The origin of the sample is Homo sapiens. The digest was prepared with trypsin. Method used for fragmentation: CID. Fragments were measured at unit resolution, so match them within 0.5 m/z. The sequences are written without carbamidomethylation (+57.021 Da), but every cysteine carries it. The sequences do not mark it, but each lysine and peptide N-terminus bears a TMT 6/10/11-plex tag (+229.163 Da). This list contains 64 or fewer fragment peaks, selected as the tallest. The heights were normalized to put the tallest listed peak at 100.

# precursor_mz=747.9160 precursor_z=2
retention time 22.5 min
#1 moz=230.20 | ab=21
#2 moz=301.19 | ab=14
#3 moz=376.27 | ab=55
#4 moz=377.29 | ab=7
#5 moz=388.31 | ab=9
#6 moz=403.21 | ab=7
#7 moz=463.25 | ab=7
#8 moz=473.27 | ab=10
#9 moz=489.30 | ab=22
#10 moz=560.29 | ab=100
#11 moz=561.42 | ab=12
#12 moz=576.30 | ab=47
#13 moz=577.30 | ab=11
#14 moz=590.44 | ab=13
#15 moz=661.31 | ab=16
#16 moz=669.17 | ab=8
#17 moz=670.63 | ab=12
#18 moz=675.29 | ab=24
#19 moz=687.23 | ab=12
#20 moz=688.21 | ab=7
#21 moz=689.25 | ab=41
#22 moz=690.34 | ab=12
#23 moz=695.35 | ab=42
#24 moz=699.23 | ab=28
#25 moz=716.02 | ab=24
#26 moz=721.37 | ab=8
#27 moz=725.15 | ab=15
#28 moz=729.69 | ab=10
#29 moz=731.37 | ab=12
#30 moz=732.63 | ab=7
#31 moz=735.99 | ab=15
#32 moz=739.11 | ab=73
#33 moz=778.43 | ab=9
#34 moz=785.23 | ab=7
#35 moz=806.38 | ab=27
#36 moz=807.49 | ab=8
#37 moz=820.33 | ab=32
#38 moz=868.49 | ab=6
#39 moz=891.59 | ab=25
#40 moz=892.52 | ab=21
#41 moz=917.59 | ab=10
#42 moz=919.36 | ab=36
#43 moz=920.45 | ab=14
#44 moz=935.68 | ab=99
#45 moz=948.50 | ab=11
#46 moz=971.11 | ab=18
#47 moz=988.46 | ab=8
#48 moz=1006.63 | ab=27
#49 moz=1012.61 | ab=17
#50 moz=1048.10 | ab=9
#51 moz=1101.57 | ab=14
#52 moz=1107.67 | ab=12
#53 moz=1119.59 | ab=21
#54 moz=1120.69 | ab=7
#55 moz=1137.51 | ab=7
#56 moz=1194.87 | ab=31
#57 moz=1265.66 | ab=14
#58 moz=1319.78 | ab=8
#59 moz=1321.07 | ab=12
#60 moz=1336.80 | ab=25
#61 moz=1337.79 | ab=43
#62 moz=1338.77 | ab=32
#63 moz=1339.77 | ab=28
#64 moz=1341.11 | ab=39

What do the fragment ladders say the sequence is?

The precursor's neutral mass is 1493.817 Da, given m/z 747.9160 and charge 2+.

From a start of water plus a proton (19.018), the y ions read from the C-terminal end:
y1 376.27: +357.25 = K(+229.16)
y2 489.30: +113.03 = L/I
y3 576.30: +87.00 = S
y4 675.29: +98.99 = V
y5 806.38: +131.09 = M
y6 935.68: +129.30 = E
y8 1107.67: +171.99 = a gap (could be A + T, or D + G, in either order)
Last y -> MH+ (whole peptide): 387.15 = a gap (could be A + S, or G + T, after taking off the terminal +229.16, in either order)

The b series goes from the N-terminus, and its starting value is a proton (1.007):
b1 301.19: +300.18 = A with the terminal +229.16
b2 388.31: +87.12 = S
b4 560.29: +171.98 = a gap (could be A + T, or D + G, in either order)
b5 689.25: +128.96 = E
b6 820.33: +131.08 = M
b7 919.36: +99.03 = V
b9 1119.59: +200.23 = a gap (could be A + E, or L/I + S, or T + V, in either order)
What remains between the final b ion and the whole peptide (MH+, less water)? 357.22 = K(+229.16)

So far the sequence reads AS[171.98]EMVSLK, with masses in place of the unread parts. Each L may be isoleucine.

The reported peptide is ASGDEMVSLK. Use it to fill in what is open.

Gap 171.98 -> GD (172.048)
Its calculated mass is 1493.817 Da, and the precursor gives 1493.817.

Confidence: almost certain
Labelled peaks:
301.19 → b1
376.27 → y1
377.29 → y1 M+1
388.31 → b2
489.30 → y2
560.29 → b4
561.42 → b4 M+1
576.30 → y3
577.30 → y3 M+1
661.31 → a5
675.29 → y4
689.25 → b5
690.34 → b5 M+1
739.11 → p-H2O²⁺
806.38 → y5
807.49 → y5 M+1
820.33 → b6
919.36 → b7
920.45 → b7 M+1
935.68 → y6
988.46 → b8-H2O
1101.57 → b9-H2O
1107.67 → y8
1119.59 → b9
1120.69 → b9 M+1